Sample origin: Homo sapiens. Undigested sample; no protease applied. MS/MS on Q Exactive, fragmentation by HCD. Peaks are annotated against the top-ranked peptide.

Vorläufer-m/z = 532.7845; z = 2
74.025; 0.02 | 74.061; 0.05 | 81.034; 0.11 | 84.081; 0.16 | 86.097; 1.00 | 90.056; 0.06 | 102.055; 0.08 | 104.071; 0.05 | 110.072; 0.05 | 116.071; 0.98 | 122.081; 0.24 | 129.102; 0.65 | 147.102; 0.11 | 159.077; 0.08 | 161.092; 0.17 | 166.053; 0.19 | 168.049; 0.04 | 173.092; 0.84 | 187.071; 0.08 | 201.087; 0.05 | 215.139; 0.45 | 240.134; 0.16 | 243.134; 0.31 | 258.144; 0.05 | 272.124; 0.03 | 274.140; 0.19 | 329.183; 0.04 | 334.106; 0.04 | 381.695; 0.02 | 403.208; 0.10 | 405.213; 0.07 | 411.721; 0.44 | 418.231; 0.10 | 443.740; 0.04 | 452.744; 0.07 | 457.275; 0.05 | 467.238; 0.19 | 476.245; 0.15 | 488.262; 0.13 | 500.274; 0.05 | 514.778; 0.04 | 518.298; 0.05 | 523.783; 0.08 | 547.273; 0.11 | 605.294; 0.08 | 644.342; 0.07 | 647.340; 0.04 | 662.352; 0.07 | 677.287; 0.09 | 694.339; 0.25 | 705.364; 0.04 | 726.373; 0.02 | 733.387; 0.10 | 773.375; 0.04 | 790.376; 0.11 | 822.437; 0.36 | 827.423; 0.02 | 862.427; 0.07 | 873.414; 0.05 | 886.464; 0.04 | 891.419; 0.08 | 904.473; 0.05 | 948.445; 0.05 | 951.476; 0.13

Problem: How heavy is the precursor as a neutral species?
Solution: Neutral mass = 2 × (m/z − 1.00728) = 1063.554 Da.

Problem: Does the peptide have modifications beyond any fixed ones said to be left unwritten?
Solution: Negative.

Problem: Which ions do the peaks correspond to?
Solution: y1 +A at 90.056, y2 +A at 161.092, y4 +KE at 418.231, y5 +E at 547.273, y5 2+ at 274.140, y6 +F at 694.339, y7 +K at 822.437, y7 2+ at 411.721, y8 +E at 951.476, y8 2+ at 476.245, b2 +IE at 243.134, b4 +KF at 518.298, b5 +E at 647.340, b7 +KE at 904.473, b7 2+ at 452.744, b8 2+ +A at 488.262, y3-H2O at 272.124, y7-NH3 2+ at 403.208, y8-H2O 2+ at 467.238, b7-H2O at 886.464, b7-H2O 2+ at 443.740, a2 at 215.139, precursor-H2O 2+ at 523.783, internal EA-CO at 173.092, internal EA at 201.087, internal EK-H2O at 240.134, internal EK at 258.144, internal KEA at 329.183, internal EKF at 405.213, K-NH3 immonium at 84.081, L/I immonium at 86.097, E immonium at 102.055

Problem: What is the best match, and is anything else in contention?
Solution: IEKFEKEAA 99%